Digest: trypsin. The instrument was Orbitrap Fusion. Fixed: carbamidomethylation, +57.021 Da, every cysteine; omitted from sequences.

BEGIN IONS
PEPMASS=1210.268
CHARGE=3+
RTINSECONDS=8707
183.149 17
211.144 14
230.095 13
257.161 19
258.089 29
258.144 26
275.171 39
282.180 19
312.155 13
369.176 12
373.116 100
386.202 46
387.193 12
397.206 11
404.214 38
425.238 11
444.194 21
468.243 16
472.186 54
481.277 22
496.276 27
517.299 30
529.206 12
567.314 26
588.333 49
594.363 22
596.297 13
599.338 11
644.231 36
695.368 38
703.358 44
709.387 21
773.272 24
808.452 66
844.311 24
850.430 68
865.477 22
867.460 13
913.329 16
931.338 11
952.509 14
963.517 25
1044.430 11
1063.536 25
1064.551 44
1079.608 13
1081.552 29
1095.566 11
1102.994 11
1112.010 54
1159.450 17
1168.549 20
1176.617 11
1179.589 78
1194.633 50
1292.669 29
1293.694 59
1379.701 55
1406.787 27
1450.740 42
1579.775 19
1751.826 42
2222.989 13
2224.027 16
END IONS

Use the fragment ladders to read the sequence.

Taking the precursor at m/z 1210.268 with its charge of 3+, we get a neutral mass of 3627.782 Da.

y ladder, read from the C-terminal end, beginning with water plus a proton (19.018):
y2 275.171: +256.153 = a gap that may be K + Q (this step gives no order)
y3 404.214: +129.043 = E
y4 517.299: +113.085 = L/I
y5 588.333: +71.034 = A
y6 703.358: +115.025 = D
y7 850.430: +147.072 = F
y8 963.517: +113.087 = L/I
y9 1064.551: +101.034 = T
y10 1179.589: +115.038 = D
y11 1292.669: +113.080 = L/I
y12 1379.701: +87.032 = S
y13 1450.740: +71.039 = A
y14 1579.775: +129.035 = E
y16 1751.826: +172.051 = a gap that may be D + G (this step gives no order)
y ion 2222.989: +471.163 = an unread stretch
Step from the last y ion to MH+: 1405.80 = an unread stretch

b series, read from the N-terminus, starting from a proton (1.007):
b ion 312.155: +311.148 = an unread stretch
b ion 425.238: +113.083 = L/I
b ion 496.276: +71.038 = A
b ion 567.314: +71.038 = A
b ion 695.368: +128.054 = Q
b ion 808.452: +113.084 = L/I
b ion 865.477: +57.025 = G
b ion 952.509: +87.032 = S
b ion 1081.552: +129.043 = E
b ion 1194.633: +113.081 = L/I
b ion 1293.694: +99.061 = V
b ion 1406.787: +113.093 = L/I

Result: (311.148 Da)LAAQLGSELVL(471.163 Da)(172.051 Da)EASLDTLFDALE(256.153 Da), incomplete where a mass is shown. Read L as L or I.

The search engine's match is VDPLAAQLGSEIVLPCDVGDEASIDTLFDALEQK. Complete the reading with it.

311.148: VDP, 311.148 by calculation
471.163: PC[+57.0215]DV, 471.179 by calculation
172.051: GD, 172.048 by calculation
256.153: QK, 256.154 by calculation
Its calculated mass is 3627.787 Da, and the precursor gives 3627.782.

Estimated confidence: 99%
Annotation: y2+ +QK = 275.171; y3+ +E = 404.214; y4+ +L = 517.299; y5+ +A = 588.333; y6+ +D = 703.358; y7+ +F = 850.430; y8+ +L = 963.517; y9+ +T = 1064.551; y10+ +D = 1179.589; y11+ +I = 1292.669; y12+ +S = 1379.701; y13+ +A = 1450.740; y14+ +E = 1579.775; y16+ +GD = 1751.826; y20+ = 2222.989; y20++ = 1112.010; y21++ +L = 1168.549; b3+ +VDP = 312.155; b4+ +L = 425.238; b5+ +A = 496.276; b6+ +A = 567.314; b7+ +Q = 695.368; b8+ +L = 808.452; b9+ +G = 865.477; b10+ +S = 952.509; b11+ +E = 1081.552; b12+ +I = 1194.633; b13+ +V = 1293.694; b14+ +L = 1406.787; y2-H2O+ = 257.161; y2-NH3+ = 258.144; y3-H2O+ = 386.202; y20-H2O++ = 1102.994; b11-H2O+ = 1063.536; b12-H2O+ = 1176.617; internal-PL-CO = 183.149; internal-PL = 211.144; internal-PC-CO = 230.095; internal-PC = 258.089; internal-PLA = 282.180; internal-PCD = 373.116; internal-DPLA = 397.206; internal-PCDV = 472.186; internal-PLAAQ = 481.277; internal-PCDVG = 529.206; internal-PLAAQL = 594.363; internal-PCDVGD = 644.231